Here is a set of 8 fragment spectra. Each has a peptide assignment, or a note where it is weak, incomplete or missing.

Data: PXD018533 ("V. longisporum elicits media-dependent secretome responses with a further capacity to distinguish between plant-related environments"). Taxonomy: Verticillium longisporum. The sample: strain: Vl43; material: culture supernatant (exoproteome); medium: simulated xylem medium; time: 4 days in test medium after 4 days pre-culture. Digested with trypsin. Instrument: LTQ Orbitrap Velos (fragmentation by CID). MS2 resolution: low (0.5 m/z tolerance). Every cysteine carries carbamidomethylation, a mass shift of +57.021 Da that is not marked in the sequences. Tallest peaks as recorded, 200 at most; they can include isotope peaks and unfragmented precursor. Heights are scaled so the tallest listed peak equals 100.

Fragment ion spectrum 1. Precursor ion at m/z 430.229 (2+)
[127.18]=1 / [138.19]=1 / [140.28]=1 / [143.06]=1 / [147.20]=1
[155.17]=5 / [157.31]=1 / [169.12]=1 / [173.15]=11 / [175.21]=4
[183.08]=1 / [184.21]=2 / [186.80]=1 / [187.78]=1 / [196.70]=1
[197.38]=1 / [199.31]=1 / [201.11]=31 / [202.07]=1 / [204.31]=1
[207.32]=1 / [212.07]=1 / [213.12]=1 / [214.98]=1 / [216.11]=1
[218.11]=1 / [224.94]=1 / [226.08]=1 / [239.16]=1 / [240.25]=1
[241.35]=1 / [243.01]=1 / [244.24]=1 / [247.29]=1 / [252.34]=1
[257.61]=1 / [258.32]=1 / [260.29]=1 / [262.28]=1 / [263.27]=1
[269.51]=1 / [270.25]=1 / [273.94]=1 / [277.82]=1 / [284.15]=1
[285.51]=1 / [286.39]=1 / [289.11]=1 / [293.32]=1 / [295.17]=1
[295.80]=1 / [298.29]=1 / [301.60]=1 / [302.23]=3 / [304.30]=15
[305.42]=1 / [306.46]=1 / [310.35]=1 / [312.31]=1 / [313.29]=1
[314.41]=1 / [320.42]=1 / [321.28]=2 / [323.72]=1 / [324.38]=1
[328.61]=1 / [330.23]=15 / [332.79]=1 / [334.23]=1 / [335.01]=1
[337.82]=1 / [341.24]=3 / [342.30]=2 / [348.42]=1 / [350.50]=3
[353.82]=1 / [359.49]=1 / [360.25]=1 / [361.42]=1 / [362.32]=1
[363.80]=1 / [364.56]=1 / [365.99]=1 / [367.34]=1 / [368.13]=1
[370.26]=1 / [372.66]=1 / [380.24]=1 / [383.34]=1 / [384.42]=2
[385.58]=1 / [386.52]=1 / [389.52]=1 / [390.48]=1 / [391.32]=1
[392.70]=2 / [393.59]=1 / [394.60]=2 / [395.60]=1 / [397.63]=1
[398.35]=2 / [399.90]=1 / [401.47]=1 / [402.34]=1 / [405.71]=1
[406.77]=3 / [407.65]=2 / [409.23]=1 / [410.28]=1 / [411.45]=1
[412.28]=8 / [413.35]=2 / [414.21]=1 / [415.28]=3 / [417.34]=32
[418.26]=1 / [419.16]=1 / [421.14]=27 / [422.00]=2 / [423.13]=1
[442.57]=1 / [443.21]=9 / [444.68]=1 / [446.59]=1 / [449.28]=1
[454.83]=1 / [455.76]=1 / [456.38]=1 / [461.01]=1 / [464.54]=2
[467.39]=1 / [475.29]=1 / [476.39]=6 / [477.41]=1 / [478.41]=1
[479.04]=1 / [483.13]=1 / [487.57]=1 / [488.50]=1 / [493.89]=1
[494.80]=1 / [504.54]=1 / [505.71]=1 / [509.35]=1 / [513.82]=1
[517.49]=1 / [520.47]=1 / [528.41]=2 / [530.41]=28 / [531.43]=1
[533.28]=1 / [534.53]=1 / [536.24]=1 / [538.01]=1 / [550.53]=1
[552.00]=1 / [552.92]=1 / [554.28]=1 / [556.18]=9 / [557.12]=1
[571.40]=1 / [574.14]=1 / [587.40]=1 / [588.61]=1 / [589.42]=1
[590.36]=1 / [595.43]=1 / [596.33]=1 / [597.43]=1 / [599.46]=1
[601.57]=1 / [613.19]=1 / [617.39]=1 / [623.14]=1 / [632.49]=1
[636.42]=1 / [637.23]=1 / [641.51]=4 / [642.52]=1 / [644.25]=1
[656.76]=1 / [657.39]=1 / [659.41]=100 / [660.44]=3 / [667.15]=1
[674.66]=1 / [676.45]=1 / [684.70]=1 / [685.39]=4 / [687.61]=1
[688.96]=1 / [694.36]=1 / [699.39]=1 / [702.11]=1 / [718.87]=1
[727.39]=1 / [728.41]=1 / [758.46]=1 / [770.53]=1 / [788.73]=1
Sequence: AEEILER - fairly high
Modified residues: none; From protein: 60S ribosomal protein L11 like (BN1708_005359, A0A0G4MA33); Residues: 76-82; Neutral mass: 858.443 Da
Assignments: 173.15 [a2]; 175.21 [y1]; 201.11 [b2]; 302.23 [a3]; 304.30 [y2]; 330.23 [b3]; 415.28 [a4]; 417.34 [y3]; 418.26 [y3+i]; 421.14 [p-H2O^2]; 443.21 [b4]; 530.41 [y4]; 531.43 [y4+i]; 556.18 [b5]; 557.12 [b5+i]; 641.51 [y5-H2O]; 642.52 [y5-H2O+i]; 659.41 [y5]; 660.44 [y5+i]; 685.39 [b6]

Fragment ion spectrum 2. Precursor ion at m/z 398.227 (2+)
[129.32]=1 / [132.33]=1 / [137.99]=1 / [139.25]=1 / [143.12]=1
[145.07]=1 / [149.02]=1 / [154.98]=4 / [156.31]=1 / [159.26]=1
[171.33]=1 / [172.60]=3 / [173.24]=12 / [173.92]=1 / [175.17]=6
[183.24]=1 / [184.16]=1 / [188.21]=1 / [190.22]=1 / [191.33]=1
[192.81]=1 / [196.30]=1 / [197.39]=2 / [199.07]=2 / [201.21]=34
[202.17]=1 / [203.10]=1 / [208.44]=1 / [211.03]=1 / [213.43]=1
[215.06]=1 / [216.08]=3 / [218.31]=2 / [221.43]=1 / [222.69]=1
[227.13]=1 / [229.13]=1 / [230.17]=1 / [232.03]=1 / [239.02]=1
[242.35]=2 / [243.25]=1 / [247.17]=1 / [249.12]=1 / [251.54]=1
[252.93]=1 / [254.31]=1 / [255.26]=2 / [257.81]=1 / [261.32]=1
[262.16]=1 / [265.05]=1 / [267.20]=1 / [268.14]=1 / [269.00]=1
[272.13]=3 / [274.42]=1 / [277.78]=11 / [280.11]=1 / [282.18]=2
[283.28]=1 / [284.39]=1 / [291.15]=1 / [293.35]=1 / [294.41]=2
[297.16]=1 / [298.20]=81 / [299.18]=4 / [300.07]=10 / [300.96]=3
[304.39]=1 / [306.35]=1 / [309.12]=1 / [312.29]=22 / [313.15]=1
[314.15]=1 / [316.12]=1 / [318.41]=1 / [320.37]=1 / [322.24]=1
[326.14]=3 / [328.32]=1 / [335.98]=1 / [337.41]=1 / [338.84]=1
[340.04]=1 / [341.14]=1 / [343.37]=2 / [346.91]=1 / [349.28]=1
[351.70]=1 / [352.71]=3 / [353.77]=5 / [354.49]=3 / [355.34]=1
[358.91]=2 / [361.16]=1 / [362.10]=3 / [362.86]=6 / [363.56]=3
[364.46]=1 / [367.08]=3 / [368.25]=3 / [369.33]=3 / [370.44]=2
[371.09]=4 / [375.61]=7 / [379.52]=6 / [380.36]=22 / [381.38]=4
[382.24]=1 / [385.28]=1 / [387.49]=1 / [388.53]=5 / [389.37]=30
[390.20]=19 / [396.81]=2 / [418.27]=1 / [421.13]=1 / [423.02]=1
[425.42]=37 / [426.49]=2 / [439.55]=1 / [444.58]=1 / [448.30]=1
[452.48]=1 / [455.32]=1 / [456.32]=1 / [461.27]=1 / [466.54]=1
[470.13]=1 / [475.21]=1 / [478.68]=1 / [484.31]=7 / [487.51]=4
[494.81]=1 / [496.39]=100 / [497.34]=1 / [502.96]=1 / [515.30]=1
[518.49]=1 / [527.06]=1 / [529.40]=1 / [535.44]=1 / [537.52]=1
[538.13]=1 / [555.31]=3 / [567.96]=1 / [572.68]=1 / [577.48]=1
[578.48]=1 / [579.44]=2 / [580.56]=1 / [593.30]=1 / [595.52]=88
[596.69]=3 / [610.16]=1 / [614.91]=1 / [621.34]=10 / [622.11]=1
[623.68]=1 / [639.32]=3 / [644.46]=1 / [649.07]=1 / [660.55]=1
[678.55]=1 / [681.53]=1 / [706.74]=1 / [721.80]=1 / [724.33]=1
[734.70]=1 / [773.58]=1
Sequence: unknown
Neutral mass: 794.439 Da

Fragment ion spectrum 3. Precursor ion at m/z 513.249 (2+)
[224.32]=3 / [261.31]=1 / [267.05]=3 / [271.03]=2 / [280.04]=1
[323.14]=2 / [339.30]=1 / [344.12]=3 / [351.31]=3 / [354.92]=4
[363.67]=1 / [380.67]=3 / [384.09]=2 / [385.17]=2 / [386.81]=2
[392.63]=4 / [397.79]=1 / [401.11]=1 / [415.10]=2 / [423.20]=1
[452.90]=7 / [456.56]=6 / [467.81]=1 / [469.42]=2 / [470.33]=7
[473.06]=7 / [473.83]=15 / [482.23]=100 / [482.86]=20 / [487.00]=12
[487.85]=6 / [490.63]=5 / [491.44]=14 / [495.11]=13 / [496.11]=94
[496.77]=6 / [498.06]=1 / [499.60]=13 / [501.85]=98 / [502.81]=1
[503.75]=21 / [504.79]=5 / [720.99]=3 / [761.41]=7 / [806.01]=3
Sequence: no peptide assigned
Neutral mass: 1024.483 Da

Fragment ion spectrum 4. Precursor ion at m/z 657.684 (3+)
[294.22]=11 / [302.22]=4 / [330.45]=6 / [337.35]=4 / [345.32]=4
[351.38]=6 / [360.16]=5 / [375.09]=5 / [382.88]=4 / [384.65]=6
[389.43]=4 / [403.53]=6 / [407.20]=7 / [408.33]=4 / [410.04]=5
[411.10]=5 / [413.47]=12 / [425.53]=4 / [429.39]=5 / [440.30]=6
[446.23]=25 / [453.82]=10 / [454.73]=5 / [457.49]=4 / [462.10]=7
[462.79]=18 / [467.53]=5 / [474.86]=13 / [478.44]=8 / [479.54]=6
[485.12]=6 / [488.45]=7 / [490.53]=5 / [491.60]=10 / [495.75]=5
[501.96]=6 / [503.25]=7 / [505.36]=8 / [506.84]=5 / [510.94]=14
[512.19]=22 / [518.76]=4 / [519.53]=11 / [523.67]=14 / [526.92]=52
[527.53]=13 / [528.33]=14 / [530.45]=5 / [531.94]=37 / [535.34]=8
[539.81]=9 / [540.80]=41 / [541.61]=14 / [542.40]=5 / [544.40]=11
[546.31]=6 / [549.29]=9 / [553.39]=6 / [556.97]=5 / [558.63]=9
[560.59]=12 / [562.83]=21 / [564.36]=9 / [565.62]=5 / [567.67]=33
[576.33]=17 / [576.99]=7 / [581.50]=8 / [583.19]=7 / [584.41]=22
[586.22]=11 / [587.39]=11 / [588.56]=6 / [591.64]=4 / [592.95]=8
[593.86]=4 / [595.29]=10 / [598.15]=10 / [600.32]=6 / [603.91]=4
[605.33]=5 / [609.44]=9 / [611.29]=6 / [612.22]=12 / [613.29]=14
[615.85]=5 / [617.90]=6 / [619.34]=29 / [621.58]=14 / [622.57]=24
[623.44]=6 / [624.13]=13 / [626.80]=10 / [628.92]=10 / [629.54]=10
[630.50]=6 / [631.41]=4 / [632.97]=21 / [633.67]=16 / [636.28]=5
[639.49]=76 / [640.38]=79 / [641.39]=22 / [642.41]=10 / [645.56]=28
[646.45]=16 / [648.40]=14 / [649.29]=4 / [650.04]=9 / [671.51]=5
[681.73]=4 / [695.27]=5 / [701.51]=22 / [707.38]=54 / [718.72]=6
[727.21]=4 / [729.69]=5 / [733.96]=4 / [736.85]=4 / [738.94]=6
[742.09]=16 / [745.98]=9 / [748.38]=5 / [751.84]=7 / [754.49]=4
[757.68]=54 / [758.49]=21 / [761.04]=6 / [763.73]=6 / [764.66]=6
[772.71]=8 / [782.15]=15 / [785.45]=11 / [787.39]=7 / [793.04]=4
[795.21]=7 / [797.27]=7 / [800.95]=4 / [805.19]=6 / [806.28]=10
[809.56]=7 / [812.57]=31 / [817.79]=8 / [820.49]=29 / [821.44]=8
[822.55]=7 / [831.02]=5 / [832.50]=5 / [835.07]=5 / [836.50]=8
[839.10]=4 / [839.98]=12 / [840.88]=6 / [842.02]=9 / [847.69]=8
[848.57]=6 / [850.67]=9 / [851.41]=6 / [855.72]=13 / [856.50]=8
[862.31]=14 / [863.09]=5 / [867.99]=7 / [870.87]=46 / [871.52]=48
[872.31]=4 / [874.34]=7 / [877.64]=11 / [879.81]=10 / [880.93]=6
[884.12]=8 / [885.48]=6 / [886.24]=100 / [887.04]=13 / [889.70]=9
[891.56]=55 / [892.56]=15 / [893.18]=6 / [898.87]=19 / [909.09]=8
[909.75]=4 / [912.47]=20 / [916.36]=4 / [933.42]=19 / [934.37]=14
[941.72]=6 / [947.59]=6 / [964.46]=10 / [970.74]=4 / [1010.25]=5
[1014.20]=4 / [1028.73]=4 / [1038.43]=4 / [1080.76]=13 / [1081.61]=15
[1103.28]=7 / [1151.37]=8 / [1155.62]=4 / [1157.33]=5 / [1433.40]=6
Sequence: TENLWSHLVALNDIAFK - fairly high
Modified residues: none; Neutral mass: 1970.030 Da
Assignments: 294.22 [y2]; 446.23 [y8^2]; 478.44 [y4]; 491.60 [b8^2]; 531.94 [b9-H2O^2]; 540.80 [b9^2]; 576.33 [b10^2 or y5-NH3]; 632.97 [b11^2]; 707.38 [y6]; 757.68 [y13^2]; 820.49 [y7]; 821.44 [y7+i]; 870.87 [y15^2]; 891.56 [y8]; 892.56 [y8+i]; 1080.76 [b9]

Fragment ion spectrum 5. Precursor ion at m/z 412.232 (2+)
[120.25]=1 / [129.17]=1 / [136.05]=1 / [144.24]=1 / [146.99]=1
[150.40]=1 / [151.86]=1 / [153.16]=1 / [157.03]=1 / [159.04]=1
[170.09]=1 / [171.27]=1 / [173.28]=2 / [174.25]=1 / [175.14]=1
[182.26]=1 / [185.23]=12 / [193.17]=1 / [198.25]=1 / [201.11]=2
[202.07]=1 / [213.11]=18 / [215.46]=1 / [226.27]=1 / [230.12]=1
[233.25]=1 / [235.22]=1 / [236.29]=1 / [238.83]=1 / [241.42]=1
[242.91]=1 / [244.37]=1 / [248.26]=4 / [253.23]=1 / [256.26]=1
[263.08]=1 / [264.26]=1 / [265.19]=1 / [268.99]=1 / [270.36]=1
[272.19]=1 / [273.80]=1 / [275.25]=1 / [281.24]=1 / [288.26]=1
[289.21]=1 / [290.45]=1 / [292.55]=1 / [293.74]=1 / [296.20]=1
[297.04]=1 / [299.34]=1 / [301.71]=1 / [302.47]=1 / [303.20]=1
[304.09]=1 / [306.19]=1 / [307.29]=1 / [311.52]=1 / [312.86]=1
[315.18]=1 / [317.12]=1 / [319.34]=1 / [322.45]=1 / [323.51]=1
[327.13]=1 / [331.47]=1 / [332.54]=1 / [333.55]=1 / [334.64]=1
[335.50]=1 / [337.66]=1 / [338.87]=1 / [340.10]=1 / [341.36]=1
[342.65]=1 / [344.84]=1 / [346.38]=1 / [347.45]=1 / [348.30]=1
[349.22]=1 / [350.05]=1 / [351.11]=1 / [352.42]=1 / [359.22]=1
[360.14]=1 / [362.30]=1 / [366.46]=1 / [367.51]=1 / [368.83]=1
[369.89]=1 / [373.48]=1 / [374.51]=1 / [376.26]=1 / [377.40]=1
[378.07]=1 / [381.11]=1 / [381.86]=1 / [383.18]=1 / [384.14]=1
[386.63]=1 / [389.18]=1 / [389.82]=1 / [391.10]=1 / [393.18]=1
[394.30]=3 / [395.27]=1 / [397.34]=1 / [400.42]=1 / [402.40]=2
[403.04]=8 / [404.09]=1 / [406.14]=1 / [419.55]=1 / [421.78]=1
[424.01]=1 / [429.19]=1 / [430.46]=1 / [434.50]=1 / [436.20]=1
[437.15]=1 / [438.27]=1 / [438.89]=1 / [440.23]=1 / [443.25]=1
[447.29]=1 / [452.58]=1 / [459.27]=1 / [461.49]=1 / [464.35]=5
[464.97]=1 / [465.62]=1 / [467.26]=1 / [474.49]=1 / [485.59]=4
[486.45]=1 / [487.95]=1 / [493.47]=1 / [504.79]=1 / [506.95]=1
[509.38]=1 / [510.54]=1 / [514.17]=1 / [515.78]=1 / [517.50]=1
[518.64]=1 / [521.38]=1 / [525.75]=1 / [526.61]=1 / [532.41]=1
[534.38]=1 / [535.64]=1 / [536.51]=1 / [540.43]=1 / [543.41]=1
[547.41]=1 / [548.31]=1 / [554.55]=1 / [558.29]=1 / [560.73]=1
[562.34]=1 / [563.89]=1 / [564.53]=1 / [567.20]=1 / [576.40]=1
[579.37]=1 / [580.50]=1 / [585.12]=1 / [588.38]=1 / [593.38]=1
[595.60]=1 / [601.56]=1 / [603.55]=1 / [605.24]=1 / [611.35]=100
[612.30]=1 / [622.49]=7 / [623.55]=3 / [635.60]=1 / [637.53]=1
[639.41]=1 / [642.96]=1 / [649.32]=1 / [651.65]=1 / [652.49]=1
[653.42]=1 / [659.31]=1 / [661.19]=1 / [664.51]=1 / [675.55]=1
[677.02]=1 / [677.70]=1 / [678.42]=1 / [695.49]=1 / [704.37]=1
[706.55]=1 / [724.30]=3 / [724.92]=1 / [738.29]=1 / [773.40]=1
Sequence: VLFSETK - fairly high
Modified residues: none; Neutral mass: 822.449 Da
Assignments: 185.23 [a2]; 213.11 [b2]; 248.26 [y2]; 403.04 [p-H2O^2]; 464.35 [y4]; 611.35 [y5]; 612.30 [y5+i]; 724.30 [y6]

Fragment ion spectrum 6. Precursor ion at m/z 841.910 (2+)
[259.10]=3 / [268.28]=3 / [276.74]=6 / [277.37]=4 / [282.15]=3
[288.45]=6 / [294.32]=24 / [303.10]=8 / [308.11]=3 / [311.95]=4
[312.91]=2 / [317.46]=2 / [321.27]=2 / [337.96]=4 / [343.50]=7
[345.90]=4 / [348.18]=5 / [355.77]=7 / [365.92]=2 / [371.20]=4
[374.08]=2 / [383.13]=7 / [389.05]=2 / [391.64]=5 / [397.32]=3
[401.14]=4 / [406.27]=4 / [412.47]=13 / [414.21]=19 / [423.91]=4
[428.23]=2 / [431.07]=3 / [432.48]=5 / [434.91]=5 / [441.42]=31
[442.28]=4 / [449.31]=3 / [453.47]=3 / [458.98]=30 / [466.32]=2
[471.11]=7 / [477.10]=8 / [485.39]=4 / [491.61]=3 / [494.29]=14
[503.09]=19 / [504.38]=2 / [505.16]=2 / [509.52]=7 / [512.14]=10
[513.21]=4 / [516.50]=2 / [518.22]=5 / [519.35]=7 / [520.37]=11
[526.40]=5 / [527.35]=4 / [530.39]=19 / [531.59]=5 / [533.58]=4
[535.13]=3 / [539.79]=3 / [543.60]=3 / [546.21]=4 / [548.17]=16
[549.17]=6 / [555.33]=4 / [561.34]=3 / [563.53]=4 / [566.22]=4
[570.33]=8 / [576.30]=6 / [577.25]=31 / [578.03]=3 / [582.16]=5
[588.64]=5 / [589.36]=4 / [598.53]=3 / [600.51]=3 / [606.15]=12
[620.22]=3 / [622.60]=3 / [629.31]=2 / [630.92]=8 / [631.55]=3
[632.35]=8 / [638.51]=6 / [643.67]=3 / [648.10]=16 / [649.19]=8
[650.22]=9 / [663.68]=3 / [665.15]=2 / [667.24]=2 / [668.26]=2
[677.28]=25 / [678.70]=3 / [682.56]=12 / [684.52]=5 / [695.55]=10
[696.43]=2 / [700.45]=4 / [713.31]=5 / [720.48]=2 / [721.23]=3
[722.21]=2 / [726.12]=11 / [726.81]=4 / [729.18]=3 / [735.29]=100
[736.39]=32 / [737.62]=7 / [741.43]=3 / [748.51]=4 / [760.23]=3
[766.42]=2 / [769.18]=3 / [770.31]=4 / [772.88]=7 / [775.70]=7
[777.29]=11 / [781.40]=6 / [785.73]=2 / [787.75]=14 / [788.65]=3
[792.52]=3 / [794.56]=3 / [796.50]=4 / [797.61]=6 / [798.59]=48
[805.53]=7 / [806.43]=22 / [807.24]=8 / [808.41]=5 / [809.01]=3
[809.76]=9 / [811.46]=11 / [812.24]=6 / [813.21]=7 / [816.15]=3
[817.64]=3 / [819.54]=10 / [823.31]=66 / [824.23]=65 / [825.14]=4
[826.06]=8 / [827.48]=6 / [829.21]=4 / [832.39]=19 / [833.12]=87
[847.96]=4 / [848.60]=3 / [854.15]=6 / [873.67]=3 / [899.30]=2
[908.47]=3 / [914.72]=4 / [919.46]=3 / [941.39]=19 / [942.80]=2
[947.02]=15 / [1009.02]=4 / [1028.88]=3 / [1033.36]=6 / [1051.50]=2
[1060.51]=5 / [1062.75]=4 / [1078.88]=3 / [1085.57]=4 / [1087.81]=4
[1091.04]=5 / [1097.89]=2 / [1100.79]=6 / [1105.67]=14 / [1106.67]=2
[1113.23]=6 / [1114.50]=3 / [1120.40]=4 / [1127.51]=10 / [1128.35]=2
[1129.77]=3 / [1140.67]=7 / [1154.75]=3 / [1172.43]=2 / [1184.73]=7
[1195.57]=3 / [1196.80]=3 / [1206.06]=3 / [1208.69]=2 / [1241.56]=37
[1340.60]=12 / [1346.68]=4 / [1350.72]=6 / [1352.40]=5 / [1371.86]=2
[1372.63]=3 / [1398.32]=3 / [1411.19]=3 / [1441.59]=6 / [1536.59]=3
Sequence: QLTVGGWSGDSTYGVR - high
Modified residues: none; Neutral mass: 1681.805 Da
Assignments: 414.21 [a4]; 477.10 [y4-NH3]; 494.29 [y4]; 577.25 [y5-H2O]; 682.56 [y6]; 811.46 [b8-H2O]; 833.12 [p-H2O^2]; 941.39 [y9]; 1127.51 [y10]; 1128.35 [y10+i]; 1241.56 [y12]; 1340.60 [y13]

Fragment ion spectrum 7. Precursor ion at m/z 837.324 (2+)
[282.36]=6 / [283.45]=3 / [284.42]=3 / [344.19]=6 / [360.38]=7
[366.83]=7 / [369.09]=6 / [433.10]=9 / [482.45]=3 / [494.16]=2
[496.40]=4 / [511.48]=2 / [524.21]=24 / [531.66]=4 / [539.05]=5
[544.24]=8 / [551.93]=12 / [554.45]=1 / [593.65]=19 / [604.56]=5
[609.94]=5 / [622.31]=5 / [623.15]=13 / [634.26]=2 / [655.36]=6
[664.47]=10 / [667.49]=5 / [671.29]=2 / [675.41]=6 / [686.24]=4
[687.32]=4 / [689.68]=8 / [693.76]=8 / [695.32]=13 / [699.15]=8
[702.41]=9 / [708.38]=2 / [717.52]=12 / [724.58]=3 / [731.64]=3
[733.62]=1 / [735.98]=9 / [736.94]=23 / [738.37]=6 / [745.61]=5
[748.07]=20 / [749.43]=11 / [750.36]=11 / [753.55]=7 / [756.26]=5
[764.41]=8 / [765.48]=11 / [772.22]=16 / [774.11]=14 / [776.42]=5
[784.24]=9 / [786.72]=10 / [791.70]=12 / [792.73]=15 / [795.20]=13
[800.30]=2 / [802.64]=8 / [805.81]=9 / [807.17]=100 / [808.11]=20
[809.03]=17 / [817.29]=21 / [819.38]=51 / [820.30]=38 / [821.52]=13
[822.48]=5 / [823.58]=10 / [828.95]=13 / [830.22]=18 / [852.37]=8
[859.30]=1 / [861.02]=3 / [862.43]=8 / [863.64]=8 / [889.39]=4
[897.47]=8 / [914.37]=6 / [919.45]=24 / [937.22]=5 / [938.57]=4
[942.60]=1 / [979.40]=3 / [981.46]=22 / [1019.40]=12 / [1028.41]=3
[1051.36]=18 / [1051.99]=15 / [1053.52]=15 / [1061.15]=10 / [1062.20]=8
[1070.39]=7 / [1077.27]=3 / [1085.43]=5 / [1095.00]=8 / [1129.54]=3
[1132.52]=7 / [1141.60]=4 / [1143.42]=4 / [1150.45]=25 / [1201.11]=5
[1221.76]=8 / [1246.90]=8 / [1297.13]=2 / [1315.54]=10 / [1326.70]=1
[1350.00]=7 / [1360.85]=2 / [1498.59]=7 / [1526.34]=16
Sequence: FYNVVNDEAEDDDE - low
Neutral mass: 1672.633 Da
Assignments: 524.21 [b4]; 623.15 [b5]; 852.37 [b7]; 937.22 [y8]; 981.46 [b8]; 1051.36 [y9]; 1150.45 [y10]; 1526.34 [y13 or b13]

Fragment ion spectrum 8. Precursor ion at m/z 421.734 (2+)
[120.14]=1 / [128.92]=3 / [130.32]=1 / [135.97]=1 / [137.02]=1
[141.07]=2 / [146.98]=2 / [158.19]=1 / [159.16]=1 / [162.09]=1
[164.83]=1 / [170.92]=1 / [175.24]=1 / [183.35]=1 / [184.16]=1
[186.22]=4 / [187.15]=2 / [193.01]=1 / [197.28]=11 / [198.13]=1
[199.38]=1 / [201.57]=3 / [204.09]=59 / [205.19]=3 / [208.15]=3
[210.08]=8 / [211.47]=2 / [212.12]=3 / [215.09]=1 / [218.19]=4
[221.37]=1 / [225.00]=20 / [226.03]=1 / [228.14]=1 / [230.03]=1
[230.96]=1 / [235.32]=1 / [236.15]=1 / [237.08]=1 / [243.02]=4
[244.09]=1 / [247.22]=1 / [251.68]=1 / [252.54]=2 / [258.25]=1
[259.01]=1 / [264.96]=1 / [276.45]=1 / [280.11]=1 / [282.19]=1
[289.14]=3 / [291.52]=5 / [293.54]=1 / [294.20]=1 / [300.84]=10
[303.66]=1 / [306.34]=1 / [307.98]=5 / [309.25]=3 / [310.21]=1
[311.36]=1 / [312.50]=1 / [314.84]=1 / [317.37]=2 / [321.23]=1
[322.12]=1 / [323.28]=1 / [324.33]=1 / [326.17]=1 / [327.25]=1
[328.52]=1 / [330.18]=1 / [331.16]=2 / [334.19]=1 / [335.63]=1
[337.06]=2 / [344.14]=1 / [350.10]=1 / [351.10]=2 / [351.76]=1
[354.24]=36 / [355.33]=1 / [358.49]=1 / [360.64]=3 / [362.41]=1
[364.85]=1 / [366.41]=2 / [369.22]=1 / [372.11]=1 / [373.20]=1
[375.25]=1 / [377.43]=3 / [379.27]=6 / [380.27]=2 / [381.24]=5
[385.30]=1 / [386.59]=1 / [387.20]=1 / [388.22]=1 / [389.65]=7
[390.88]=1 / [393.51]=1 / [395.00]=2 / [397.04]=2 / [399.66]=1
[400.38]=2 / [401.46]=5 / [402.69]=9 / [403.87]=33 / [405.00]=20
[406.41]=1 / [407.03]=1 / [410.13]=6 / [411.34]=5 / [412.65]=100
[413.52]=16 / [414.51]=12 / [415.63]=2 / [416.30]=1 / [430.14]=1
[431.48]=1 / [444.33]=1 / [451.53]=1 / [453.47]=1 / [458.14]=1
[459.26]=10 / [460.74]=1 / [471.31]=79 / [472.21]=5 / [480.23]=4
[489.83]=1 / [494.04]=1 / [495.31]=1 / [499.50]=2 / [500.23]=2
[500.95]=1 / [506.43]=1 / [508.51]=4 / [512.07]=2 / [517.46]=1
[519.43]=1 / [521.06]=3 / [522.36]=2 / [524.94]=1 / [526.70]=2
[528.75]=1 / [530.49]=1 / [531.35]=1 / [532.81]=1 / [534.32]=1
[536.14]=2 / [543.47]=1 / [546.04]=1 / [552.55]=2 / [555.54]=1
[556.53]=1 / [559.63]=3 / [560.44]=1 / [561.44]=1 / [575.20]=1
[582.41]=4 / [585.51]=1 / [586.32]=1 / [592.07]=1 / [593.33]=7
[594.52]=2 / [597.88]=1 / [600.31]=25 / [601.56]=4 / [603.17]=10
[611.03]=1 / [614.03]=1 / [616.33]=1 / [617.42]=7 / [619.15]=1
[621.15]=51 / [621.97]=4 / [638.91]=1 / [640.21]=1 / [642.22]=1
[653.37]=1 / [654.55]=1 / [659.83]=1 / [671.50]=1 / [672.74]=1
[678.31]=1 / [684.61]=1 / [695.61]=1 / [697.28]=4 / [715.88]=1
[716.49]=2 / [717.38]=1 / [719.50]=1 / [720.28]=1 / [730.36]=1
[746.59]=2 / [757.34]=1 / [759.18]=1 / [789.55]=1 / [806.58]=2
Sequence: ELEGPIGK - fairly high
Modified residues: none; Neutral mass: 841.453 Da
Assignments: 204.09 [y2]; 225.00 [b2-H2O]; 243.02 [b2]; 300.84 [y6^2]; 354.24 [b3-H2O]; 355.33 [b3-H2O+i]; 412.65 [p-H2O^2]; 471.31 [y5]; 472.21 [y5+i]; 582.41 [y6-H2O]; 600.31 [y6]